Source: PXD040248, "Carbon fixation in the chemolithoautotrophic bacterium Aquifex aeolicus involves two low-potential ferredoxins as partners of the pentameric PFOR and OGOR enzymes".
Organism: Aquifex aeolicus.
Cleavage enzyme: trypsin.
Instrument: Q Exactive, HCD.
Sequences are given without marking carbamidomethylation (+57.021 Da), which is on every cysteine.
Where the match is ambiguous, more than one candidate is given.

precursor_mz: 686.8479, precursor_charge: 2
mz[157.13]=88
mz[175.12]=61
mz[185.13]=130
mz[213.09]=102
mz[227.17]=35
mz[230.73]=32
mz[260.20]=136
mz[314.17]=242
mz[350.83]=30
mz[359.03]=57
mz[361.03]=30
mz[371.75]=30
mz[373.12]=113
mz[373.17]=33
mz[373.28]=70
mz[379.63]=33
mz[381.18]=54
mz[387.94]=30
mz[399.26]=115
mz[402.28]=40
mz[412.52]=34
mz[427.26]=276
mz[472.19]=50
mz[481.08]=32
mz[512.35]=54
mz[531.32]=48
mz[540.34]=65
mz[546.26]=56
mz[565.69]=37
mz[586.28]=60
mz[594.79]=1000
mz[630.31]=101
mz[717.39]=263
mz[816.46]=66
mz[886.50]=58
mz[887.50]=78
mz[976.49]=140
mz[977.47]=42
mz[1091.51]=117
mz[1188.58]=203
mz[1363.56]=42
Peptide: LAPDCVGEEVKR
Confidence: almost certain
Modified residues: only the fixed ones
Elemental formula: C57H97N17O20S
Calculated mass: 1371.6816 Da
Explained intensity: 62%
Residues whose order the peaks leave open: G7-E8, V10-K11
Peak identities: 157.13 a2; 175.12 y1; 185.13 b2; 213.09 internal PD; 373.12 internal PDC; 402.28 y3; 472.19 internal PDCV; 531.32 y4; 546.26 y9^2; 586.28 y10-NH3^2; 594.79 y10^2; 630.31 y11^2; 717.39 y6; 816.46 y7; 976.49 y8; 1091.51 y9; 1188.58 y10